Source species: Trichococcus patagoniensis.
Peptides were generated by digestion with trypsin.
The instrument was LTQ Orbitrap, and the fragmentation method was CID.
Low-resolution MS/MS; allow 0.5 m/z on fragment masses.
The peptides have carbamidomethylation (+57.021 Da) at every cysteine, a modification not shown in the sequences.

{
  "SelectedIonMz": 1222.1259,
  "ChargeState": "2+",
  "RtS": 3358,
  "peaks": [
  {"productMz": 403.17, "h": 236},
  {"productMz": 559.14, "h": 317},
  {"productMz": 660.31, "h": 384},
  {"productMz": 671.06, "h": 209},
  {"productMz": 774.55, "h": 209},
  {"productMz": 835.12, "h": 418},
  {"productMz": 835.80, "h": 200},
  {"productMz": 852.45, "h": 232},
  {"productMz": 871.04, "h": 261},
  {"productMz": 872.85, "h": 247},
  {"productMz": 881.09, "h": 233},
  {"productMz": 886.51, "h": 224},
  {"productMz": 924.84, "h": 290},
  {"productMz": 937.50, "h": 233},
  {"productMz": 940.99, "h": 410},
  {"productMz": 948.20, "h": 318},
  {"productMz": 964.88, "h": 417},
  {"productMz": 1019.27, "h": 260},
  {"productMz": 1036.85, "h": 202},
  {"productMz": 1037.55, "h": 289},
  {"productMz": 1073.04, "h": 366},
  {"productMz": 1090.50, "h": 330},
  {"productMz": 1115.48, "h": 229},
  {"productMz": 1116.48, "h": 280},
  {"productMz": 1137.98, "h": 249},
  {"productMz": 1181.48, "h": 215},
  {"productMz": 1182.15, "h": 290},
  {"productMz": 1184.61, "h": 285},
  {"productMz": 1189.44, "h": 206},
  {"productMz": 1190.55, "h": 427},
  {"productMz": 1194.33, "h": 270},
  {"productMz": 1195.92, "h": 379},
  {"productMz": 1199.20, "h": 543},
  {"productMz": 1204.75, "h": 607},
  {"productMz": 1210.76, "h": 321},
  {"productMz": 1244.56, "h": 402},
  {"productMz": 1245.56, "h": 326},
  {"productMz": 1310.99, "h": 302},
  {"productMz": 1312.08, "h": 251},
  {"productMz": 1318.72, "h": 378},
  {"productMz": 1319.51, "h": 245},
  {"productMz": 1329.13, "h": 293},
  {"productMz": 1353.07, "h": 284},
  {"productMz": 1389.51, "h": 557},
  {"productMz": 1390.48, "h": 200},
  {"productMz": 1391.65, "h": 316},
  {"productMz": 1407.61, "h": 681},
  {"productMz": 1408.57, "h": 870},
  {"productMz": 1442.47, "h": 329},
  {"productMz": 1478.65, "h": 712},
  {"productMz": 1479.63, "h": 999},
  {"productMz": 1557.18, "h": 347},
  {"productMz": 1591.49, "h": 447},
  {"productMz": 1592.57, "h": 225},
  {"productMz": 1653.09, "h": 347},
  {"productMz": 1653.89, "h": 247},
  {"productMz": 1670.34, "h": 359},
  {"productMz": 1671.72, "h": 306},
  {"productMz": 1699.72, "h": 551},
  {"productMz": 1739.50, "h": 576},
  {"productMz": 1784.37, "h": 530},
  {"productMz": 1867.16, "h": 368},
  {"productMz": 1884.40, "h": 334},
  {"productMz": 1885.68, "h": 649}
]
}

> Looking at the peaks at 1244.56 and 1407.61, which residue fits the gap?
With a residue mass of 163.06, tyrosine (Y) matches the gap of 163.05.

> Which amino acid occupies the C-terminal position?
Arginine (R).

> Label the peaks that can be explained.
{"y3": 403.17, "y5": 559.14, "y6": 660.31, "b7": 852.45, "y8": 886.51, "y16-H2O 2+": 924.84, "a8": 937.50, "b9-NH3": 1019.27, "y10": 1115.48, "b10-H2O": 1181.48, "y11": 1244.56, "y11 isotope": 1245.56, "y12": 1407.61, "b12": 1442.47, "y13": 1478.65, "y14": 1591.49, "y14 isotope": 1592.57, "y16": 1867.16}

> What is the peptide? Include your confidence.
1) SIVYNQFIAYENDILTGVVER, probability 90%

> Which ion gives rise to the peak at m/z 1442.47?
Ion b12 is the peak at m/z 1442.47: the first 12 residues (SIVYNQFIAYEN), charge 1+.

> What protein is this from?
Transcription termination/antitermination protein NusA (nusA, A0A2T5IK92), residues 124 to 144.

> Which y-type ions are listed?
y3, y5, y6, y8, y10, y11, y12, y13, y14 and y16.

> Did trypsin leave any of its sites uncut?
None were missed.